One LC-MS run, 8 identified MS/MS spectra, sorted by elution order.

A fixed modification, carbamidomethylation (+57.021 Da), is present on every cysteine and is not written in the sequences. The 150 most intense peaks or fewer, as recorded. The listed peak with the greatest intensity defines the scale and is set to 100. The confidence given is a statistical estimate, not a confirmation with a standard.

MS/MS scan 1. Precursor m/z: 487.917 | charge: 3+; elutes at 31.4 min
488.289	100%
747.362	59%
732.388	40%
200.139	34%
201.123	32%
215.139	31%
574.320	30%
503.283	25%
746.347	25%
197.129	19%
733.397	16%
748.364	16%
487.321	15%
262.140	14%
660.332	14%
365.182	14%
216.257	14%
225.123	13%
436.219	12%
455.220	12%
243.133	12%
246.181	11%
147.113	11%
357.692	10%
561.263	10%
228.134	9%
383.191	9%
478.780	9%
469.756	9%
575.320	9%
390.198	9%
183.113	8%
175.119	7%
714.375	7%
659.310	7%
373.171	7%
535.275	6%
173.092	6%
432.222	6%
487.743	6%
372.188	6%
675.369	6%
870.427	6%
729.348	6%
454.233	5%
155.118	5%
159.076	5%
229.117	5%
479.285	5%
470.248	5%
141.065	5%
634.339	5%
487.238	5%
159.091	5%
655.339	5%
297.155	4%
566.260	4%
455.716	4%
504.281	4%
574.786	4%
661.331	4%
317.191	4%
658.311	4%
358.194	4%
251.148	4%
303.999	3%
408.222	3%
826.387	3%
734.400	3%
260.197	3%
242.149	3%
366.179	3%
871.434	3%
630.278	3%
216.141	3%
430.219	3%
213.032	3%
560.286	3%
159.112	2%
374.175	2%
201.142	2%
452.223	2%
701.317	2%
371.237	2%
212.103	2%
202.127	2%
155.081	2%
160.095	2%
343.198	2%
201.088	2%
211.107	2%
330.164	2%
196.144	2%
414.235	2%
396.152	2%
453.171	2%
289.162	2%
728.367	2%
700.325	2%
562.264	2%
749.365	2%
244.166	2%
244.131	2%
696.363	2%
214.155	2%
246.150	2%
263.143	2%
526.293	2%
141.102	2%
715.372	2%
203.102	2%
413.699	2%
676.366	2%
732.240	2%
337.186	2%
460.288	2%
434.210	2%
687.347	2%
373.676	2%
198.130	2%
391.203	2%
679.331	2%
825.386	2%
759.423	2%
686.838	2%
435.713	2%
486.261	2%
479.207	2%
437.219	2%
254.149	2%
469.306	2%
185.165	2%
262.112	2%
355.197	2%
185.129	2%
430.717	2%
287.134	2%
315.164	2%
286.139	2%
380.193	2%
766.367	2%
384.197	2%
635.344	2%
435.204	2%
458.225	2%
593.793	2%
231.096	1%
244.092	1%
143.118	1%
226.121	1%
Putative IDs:
1. AEIHDLQEEHIK (confidence 90%)
Theoretical neutral mass: 1460.7260 Da
Assignments:
147.113  y_1
260.197  y_2
526.293  y_4
655.339  y_5
574.786  y_9++
201.088  b_2
226.121  b_4++
566.260  b_5
679.331  b_6
658.311  b_11++
766.367  y_6-NH3
383.191  y_6-H2O++
686.838  y_11-H2O++
687.347  y_11-NH3++
173.092  a_2
Likely co-fragmented peptide: ELGTALQDK (2+, m/z 487.76): b_2 243.133, y_2 262.140, y_3 390.198, y_4 503.283, y_5 574.320, y_6 675.369, y_7 732.388

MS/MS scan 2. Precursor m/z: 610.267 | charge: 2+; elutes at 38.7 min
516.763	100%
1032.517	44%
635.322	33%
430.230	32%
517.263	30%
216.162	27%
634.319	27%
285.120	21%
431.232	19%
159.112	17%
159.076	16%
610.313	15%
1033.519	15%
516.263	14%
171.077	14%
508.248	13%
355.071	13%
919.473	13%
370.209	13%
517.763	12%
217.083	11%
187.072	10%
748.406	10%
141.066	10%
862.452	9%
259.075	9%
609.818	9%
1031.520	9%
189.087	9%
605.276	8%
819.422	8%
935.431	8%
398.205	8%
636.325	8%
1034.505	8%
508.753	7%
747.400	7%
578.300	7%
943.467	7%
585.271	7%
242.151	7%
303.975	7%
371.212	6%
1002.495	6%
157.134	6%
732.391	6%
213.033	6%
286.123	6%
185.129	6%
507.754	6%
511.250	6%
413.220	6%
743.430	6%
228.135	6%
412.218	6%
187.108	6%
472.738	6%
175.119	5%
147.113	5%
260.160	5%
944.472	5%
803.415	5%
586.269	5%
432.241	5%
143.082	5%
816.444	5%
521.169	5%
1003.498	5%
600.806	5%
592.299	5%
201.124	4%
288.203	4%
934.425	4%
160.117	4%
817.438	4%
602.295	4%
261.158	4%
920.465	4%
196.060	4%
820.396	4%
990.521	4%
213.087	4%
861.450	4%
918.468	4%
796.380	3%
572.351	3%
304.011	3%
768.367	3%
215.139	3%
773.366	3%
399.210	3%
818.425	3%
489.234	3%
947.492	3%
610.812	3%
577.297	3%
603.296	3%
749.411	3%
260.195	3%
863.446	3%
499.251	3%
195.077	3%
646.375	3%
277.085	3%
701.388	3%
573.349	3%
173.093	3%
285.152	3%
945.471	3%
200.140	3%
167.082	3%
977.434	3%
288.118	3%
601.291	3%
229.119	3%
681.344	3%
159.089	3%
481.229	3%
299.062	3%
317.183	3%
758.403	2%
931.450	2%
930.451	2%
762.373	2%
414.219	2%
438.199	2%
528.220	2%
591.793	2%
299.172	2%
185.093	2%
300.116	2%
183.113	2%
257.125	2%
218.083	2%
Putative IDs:
1. EM[+15.9949]FDAVSYNK (confidence 90%)
Theoretical neutral mass: 1218.5227 Da
Assignments:
147.113  y_1
261.158  y_2
511.250  y_4
681.344  y_6
796.380  y_7
943.467  y_8
277.085  b_2
592.299  y_5-H2O
213.087  b_2-CH4SO
259.075  b_2-H2O
521.169  b_4-H2O
944.472  y_8 iso1
945.471  y_8 iso2

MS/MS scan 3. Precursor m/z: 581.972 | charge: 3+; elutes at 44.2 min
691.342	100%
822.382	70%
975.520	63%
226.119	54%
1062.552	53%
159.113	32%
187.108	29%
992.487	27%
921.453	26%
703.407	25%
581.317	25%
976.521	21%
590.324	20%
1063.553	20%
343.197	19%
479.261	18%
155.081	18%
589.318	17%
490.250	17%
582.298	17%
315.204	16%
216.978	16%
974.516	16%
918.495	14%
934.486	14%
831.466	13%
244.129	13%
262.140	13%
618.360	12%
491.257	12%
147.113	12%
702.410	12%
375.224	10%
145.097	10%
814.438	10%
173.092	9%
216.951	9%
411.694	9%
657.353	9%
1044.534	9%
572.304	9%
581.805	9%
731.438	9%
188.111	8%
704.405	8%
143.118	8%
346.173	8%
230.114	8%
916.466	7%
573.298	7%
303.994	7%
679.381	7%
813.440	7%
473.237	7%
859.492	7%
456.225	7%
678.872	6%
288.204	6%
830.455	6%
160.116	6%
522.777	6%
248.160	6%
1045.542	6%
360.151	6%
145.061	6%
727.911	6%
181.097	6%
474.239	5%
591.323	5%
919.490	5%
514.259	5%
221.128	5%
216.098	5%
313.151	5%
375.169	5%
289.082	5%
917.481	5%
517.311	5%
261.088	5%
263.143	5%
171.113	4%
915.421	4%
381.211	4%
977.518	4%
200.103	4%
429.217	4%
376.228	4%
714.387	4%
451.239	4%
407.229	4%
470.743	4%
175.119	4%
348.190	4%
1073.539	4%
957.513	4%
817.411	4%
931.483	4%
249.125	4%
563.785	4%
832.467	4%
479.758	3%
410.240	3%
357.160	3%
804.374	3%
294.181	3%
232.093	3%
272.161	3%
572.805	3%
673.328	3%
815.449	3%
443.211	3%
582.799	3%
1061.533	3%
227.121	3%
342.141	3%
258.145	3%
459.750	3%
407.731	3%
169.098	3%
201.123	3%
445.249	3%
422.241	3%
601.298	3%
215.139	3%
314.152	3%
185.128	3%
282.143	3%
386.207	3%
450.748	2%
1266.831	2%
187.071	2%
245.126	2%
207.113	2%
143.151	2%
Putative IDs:
1. QQAQTEQAQLTQTLR (confidence 90%)
Theoretical neutral mass: 1742.8911 Da
Assignments:
175.119  y_1
288.204  y_2
517.311  y_4
618.360  y_5
731.438  y_6
859.492  y_7
456.225  b_4
Likely co-fragmented peptide: ATAVMPDGQFK (2+, m/z 582.79): y_1 147.113, b_2 173.092, b_3 244.129, y_2 294.181, b_4 343.197, y_3 422.241, b_5 474.239, y_4 479.261, y_6 691.342, y_7 822.382, y_8 921.453, y_9 992.487

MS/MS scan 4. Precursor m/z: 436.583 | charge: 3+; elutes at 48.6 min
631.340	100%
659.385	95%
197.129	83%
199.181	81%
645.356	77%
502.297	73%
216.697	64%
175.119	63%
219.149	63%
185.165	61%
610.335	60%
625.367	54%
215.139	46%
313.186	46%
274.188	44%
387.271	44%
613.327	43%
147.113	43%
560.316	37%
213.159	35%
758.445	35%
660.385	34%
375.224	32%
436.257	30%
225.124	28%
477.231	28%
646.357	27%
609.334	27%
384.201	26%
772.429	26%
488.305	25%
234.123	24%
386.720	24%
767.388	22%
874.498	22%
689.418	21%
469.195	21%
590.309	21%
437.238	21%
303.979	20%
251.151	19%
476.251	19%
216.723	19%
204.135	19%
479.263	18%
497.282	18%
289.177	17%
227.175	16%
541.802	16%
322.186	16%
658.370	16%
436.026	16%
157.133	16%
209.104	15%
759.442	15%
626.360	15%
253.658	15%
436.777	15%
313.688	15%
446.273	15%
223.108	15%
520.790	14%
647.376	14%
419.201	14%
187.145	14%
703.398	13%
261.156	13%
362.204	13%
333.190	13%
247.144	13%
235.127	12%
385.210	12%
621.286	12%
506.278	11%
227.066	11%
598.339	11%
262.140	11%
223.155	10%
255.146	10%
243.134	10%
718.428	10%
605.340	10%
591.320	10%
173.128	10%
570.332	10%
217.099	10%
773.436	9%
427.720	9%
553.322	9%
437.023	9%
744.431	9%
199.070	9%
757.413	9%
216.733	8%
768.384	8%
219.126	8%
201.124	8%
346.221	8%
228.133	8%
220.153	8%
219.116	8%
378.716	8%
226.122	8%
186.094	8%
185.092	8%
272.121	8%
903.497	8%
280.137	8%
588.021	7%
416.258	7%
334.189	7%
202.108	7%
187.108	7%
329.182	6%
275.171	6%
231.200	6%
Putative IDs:
1. APVHSILLDSAGK (confidence 90%)
Theoretical neutral mass: 1306.7245 Da
Assignments:
147.113  y_1
204.135  y_2
275.171  y_3
362.204  y_4
477.231  y_5
590.309  y_6
703.398  y_7
520.790  y_10++
605.340  b_6
718.428  b_7
416.258  b_8++
187.108  y_2-NH3
610.335  y_12-NH3++
Likely co-fragmented peptide: VFHILDK (2+, m/z 436.26): b_2 247.144, y_2 262.140, y_3 375.224, b_3 384.201, y_4 488.305, y_5 625.367

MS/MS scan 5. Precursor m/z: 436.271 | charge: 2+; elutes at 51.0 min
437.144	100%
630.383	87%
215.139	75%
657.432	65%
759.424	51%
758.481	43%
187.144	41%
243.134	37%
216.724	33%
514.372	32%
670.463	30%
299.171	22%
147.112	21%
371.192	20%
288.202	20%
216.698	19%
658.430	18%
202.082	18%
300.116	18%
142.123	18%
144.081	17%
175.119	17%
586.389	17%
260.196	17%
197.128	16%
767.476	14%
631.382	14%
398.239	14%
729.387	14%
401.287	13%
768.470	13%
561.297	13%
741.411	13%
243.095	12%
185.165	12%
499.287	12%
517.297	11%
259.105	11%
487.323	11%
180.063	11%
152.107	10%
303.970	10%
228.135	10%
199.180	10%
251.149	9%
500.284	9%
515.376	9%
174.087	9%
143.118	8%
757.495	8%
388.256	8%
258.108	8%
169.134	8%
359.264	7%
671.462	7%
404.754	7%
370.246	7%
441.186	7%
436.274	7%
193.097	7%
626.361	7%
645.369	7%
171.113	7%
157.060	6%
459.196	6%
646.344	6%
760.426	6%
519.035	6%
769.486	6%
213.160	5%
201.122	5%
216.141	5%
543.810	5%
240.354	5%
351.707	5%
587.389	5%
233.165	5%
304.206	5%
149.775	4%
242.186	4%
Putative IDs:
1. NSGVIILR (confidence 90%)
Theoretical neutral mass: 870.5287 Da
Assignments:
175.119  y_1
288.202  y_2
401.287  y_3
514.372  y_4
670.463  y_6
757.495  y_7
202.082  b_2
259.105  b_3
370.246  y_7-H2O++
174.087  a_2
436.274  prec++
515.376  y_4 iso1
671.462  y_6 iso1

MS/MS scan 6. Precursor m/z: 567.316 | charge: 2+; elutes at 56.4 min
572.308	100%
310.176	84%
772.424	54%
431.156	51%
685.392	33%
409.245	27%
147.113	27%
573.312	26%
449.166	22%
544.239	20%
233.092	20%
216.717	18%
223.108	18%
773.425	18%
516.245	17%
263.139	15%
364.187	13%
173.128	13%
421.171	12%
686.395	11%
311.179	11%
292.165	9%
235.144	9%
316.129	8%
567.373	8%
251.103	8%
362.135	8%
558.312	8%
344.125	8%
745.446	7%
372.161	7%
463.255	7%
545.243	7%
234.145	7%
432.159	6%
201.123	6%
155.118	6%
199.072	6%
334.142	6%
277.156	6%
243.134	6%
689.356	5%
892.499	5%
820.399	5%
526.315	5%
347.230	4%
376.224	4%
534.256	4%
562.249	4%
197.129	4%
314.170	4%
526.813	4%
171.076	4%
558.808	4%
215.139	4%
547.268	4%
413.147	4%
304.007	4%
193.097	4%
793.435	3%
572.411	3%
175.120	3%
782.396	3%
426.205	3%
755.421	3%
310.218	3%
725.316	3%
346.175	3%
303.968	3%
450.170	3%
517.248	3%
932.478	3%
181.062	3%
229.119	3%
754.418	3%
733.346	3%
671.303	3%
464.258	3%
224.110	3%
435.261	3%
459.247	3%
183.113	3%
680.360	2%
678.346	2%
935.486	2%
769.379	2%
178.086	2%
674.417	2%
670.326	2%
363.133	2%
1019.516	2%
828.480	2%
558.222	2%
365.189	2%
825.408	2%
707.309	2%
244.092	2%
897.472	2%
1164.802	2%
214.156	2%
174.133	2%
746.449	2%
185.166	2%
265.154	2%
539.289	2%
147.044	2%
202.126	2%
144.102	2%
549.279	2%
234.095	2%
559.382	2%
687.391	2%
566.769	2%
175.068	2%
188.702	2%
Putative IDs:
1. QLM[+15.9949]ADLVISK (confidence 90%)
Theoretical neutral mass: 1132.6162 Da
Assignments:
147.113  y_1
234.145  y_2
347.230  y_3
559.382  y_5
745.446  y_7
828.480  y_8-CH4SO
372.161  b_3-NH3
558.222  b_5-NH3
670.326  b_6-H2O
671.303  b_6-NH3
214.156  a_2
558.312  prec-H2O++
746.449  y_7 iso1

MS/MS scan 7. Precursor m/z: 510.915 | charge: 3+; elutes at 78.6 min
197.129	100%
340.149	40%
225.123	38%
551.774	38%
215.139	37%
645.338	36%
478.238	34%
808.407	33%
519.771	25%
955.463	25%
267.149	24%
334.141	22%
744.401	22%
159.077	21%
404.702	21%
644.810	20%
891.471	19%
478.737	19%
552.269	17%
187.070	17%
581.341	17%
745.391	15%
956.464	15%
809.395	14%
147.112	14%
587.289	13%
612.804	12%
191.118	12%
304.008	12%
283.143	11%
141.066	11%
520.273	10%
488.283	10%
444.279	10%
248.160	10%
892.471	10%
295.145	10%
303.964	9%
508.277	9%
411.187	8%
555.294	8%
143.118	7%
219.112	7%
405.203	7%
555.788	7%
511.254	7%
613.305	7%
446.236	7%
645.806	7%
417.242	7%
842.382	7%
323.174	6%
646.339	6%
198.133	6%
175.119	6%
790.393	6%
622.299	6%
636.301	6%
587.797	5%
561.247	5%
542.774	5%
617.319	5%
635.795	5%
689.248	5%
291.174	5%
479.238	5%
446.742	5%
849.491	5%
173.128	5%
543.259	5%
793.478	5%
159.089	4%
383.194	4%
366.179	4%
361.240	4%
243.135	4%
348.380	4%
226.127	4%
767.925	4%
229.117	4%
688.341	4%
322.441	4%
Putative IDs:
1. ELDAFFYHM[+15.9949]LTK (confidence 99%)
Theoretical neutral mass: 1529.7225 Da
Assignments:
147.112  y_1
248.160  y_2
361.240  y_3
508.277  y_4
645.338  y_5
323.174  y_5++
808.407  y_6
404.702  y_6++
955.463  y_7
478.238  y_7++
551.774  y_8++
587.289  y_9++
644.810  y_10++
243.135  b_2
444.279  y_4-CH4SO
581.341  y_5-CH4SO
291.174  y_5-CH4SO++
744.401  y_6-CH4SO
790.393  y_6-H2O
891.471  y_7-CH4SO
446.236  y_7-CH4SO++
519.771  y_8-CH4SO++
542.774  y_8-H2O++
543.259  y_8-NH3++
555.294  y_9-CH4SO++
612.804  y_10-CH4SO++
635.795  y_10-H2O++
636.301  y_10-NH3++
225.123  b_2-H2O
340.149  b_3-H2O
411.187  b_4-H2O
215.139  a_2
159.077  internal-DA-CO
187.070  internal-DA
191.118  internal-AF-CO
219.112  internal-AF
229.117  internal-LD
267.149  internal-FF-CO
295.145  internal-FF
334.141  internal-DAF
366.179  internal-AFF
561.247  internal-YHM[+15.9949]L
226.127  b_2-H2O iso1
405.203  y_6++ iso1
446.742  y_7-CH4SO++ iso1
478.737  y_7++ iso1
479.238  y_7++ iso2
520.273  y_8-CH4SO++ iso1
613.305  y_10-CH4SO++ iso1
646.339  y_5 iso1
892.471  y_7-CH4SO iso1
956.464  y_7 iso1

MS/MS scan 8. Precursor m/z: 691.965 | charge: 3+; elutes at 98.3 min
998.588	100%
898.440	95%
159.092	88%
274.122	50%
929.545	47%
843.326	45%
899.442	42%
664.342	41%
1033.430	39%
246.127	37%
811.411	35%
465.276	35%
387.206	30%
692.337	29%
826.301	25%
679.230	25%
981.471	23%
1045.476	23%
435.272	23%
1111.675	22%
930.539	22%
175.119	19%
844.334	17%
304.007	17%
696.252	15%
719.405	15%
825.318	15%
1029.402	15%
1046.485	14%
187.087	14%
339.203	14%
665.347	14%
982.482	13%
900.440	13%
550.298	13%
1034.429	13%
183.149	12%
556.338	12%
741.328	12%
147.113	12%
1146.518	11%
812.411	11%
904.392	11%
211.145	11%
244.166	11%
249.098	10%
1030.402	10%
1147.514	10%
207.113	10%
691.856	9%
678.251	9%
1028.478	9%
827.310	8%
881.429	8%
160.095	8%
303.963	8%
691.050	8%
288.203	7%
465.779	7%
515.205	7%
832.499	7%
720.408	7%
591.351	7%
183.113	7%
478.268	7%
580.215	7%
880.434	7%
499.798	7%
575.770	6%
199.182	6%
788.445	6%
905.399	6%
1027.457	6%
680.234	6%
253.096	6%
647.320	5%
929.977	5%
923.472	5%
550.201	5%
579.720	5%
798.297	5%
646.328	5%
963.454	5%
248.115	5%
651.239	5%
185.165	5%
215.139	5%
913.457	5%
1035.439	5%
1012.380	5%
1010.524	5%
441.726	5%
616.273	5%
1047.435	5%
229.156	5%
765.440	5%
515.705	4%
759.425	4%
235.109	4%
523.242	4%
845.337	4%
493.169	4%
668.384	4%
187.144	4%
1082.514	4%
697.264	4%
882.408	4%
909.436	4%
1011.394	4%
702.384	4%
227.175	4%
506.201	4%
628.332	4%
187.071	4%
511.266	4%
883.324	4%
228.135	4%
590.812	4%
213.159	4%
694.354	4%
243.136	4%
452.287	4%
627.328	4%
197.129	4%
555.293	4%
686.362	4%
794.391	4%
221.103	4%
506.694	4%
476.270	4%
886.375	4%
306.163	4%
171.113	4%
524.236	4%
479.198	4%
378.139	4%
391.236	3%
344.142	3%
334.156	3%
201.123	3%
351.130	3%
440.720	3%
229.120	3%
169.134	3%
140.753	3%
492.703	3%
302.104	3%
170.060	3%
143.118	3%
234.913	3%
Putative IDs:
1. QHEDGEFWM[+15.9949]SFNDFLR (confidence 99%)
Theoretical neutral mass: 2072.8687 Da
Assignments:
175.119  y_1
288.203  y_2
435.272  y_3
550.298  y_4
664.342  y_5
811.411  y_6
898.440  y_7
1045.476  y_8
523.242  y_8++
696.252  b_6
843.326  b_7
1029.402  b_8
515.205  b_8++
646.328  y_5-H2O
647.320  y_5-NH3
794.391  y_6-NH3
880.434  y_7-H2O
440.720  y_7-H2O++
981.471  y_8-CH4SO
1027.457  y_8-H2O
248.115  b_2-H2O
249.098  b_2-NH3
378.139  b_3-NH3
493.169  b_4-NH3
678.251  b_6-H2O
679.230  b_6-NH3
825.318  b_7-H2O
826.301  b_7-NH3
1011.394  b_8-H2O
1012.380  b_8-NH3
506.201  b_8-H2O++
506.694  b_8-NH3++
579.720  b_9-H2O++
580.215  b_9-NH3++
187.071  internal-GE
207.113  internal-SF-CO
235.109  internal-SF
334.156  internal-FW
159.092  Imm-W
160.095  Imm-W iso1
515.705  b_8++ iso1
665.347  y_5 iso1
680.234  b_6-NH3 iso1
812.411  y_6 iso1
827.310  b_7-NH3 iso1
844.334  b_7 iso1
845.337  b_7 iso2
899.442  y_7 iso1
900.440  y_7 iso2
982.482  y_8-CH4SO iso1
1030.402  b_8 iso1
1046.485  y_8 iso1
Likely co-fragmented peptide: CLLPLQLALESK (2+, m/z 692.90): y_1 147.113, b_2 274.122, b_3 387.206, y_4 476.270, y_7 788.445, y_9 998.588, y_10 1111.675

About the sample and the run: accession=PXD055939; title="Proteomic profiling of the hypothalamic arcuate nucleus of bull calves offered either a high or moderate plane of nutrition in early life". The sample analysed here came from Bos taurus. Enzyme used for proteolysis: trypsin. Spectra were acquired by HCD fragmentation; the instrument was Q Exactive HF.